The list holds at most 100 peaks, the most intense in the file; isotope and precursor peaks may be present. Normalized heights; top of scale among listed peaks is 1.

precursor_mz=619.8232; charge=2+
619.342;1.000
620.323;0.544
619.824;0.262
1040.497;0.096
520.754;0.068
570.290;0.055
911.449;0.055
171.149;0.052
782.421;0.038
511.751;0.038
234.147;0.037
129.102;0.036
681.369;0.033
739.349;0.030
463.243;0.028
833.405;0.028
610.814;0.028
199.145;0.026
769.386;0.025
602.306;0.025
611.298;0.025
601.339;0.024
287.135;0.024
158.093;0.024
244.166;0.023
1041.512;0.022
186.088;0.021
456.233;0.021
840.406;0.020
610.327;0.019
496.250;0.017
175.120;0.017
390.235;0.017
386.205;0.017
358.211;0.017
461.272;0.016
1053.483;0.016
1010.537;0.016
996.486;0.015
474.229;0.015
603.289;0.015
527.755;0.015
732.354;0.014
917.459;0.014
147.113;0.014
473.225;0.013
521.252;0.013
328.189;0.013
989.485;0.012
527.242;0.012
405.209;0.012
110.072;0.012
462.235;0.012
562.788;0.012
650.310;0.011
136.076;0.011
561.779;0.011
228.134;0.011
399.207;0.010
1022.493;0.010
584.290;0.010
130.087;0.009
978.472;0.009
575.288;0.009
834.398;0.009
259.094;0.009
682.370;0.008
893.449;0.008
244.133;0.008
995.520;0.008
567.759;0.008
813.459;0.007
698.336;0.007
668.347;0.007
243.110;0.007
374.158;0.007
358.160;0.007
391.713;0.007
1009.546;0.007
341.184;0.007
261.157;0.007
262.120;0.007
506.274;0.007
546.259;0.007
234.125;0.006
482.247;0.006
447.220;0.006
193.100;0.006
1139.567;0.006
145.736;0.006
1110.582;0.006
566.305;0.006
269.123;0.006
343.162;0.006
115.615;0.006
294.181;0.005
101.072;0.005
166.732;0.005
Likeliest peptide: VVEETGKYASR
Estimated confidence: very strong, 99%
Modifications: none
Formula: C53H87N15O19
Error: +1.3 ppm
Explained intensity: 28%
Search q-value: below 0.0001
Source protein: Sulfate adenylyltransferase subunit 2 (Celly_1970, F0RD91)
Protein's organism: Cellulophaga lytica
Labelled peaks: 619.82 is prec++; 1040.50 is y9; 520.75 is y9++; 570.29 is y10++; 911.45 is y8; 171.15 is a2; 782.42 is y7; 511.75 is y9-H2O++; 681.37 is y6; 610.81 is prec-H2O++; 199.15 is b2; 611.30 is prec-NH3++; 158.09 is y1-NH3; 456.23 is y8++; 496.25 is y4; 175.12 is y1; 521.25 is y9++ 13C; 328.19 is b3; 136.08 is immonium Y; 561.78 is y10-NH3++; 1022.49 is y9-H2O; 259.09 is EE internal; 682.37 is y6 13C; 893.45 is y8-H2O; 358.16 is VEE internal; 391.71 is y7++; 341.18 is y6++; 447.22 is y8-H2O++; 1139.57 is y10

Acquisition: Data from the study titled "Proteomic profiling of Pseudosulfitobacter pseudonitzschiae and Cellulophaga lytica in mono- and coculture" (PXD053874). The study's record names Cellulophaga lytica and Pseudosulfitobacter pseudonitzschiae. Experimental condition: material: cells from agar colonies; medium: RMAR agar (1.2% agar). Enzyme: trypsin. For these measurements the instrument was Orbitrap Exploris 480 and fragmentation was done by HCD.